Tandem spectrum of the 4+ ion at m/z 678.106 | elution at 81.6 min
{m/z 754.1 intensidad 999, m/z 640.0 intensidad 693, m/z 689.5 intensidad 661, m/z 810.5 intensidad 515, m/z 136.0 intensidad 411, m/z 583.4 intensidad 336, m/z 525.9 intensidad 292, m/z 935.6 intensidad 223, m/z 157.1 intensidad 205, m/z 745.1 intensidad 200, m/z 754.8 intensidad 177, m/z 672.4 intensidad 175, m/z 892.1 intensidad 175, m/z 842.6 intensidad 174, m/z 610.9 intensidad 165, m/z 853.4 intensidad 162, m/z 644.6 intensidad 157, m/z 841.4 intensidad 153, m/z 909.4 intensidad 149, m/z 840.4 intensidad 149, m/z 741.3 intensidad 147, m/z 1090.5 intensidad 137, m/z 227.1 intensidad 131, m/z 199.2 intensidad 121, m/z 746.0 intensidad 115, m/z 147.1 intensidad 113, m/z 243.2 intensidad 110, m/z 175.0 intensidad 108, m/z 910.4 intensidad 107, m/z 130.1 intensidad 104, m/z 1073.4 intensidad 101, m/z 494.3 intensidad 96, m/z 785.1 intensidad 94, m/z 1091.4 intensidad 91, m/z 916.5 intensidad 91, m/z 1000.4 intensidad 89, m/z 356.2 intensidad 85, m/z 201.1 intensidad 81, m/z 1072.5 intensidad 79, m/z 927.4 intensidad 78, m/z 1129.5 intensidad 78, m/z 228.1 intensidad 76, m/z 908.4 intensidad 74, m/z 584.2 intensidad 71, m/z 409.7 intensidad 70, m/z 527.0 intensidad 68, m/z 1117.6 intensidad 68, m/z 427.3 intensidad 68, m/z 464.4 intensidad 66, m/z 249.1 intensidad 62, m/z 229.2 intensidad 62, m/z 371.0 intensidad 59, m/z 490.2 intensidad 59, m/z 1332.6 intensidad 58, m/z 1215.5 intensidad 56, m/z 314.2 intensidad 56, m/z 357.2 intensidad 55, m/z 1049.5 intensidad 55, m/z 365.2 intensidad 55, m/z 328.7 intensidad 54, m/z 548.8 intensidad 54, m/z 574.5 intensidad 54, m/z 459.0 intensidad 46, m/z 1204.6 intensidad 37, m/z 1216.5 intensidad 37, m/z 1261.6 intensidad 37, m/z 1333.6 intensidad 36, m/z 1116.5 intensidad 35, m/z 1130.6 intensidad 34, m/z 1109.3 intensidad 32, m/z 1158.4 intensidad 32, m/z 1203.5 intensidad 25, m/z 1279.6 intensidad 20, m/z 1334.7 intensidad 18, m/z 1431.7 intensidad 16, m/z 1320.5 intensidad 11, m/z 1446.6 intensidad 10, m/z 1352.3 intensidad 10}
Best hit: ALYQHGAVSYLEVLDAERSLFATR
Match probability: 99%
Lower-ranked matches: nothing close
Modified residues: none | Formula: C122H189N33O37 | Theoretical neutral mass: 2708.3922 Da | Matched intensity: 63% | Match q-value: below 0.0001 | Precursor neutral mass: 2708.395 Da
Identified fragments: 136.0 -> immonium Y, 157.1 -> a2 or y1-H2O, 175.0 -> y1, 464.4 -> b9²⁺, 490.2 -> y8²⁺, 494.3 -> y4, 525.9 -> y9²⁺, 583.4 -> y10²⁺, 640.0 -> y11²⁺, 689.5 -> y12²⁺, 741.3 -> b7, 754.1 -> y13²⁺, 810.5 -> y14²⁺, 840.4 -> b8, 842.6 -> y22³⁺, 892.1 -> y15²⁺, 909.4 -> b9-H2O, 910.4 -> b9-H2O M+1, 927.4 -> b9, 935.6 -> y16²⁺, 1072.5 -> b10-H2O, 1073.4 -> b10-NH3, 1090.5 -> b10, 1091.4 -> b10 M+1, 1117.6 -> y20²⁺, 1203.5 -> b11, 1261.6 -> y11-NH3, 1332.6 -> b12, 1333.6 -> b12 M+1, 1431.7 -> b13

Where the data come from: Enzymatic digestion was performed using trypsin. Spectra were recorded on Orbitrap Fusion using HCD fragmentation. The fragment scans are low resolution (about ±0.5 m/z).